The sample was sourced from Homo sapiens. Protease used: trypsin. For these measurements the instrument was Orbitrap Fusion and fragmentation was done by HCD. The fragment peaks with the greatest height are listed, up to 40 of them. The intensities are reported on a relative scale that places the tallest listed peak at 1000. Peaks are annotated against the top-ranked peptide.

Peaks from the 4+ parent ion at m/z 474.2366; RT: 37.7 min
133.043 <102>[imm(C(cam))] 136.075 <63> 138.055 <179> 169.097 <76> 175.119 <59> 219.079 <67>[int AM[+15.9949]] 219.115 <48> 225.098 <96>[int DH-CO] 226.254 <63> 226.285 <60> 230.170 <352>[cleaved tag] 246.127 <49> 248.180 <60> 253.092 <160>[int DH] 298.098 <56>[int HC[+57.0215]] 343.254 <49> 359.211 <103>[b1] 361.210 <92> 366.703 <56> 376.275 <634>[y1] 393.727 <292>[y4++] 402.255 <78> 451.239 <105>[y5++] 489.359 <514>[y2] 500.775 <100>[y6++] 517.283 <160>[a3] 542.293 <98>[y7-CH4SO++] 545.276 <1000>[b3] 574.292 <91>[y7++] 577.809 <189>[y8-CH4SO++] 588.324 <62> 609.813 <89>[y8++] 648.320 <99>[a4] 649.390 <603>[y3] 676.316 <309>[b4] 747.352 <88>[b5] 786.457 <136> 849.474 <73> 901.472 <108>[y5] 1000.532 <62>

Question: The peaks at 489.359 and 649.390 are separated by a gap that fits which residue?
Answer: The gap equals 160.031 and corresponds to cysteine (C) with carbamidomethylation, which has a residue mass of 160.031.

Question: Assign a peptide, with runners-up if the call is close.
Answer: [+229.1629]-EDAMAM[+15.9949]VDHC[+57.0215]LK[+229.1629]
Confidence: confident, 99%
Also possible: none close

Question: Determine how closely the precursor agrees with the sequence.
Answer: Taking 474.2373 as the calculated m/z, the error equals -1.4 ppm.

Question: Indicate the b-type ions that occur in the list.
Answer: b1, b3, b4 and b5.